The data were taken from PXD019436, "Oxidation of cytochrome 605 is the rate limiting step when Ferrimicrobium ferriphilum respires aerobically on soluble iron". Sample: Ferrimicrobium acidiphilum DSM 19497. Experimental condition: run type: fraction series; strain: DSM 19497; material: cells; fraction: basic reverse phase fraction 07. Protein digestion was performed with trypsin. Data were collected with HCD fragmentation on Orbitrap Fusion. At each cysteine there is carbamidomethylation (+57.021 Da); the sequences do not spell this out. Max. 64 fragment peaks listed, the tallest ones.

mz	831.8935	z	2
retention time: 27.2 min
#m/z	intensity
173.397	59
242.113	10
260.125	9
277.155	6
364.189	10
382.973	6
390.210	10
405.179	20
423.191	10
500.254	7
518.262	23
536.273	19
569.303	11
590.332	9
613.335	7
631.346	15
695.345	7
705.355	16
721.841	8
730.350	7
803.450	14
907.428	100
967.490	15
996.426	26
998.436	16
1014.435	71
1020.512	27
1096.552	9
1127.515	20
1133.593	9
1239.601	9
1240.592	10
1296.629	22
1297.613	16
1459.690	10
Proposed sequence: TASYLLP(ox)DGCPNPNK 0.35
Measured neutral mass: 1661.772 Da
Peak annotations: 242.113: b3-H2O+ | 260.125: b3+ | 364.189: int(SYL) | 405.179: b4-H2O+ | 423.191: b4+ | 518.262: b5-H2O+ | 536.273: b5+ | 569.303: y5+ | 631.346: b6-H2O+ | 996.426: y9-H2O+ | 1014.435: y9+ | 1127.515: y10+ | 1240.592: y11+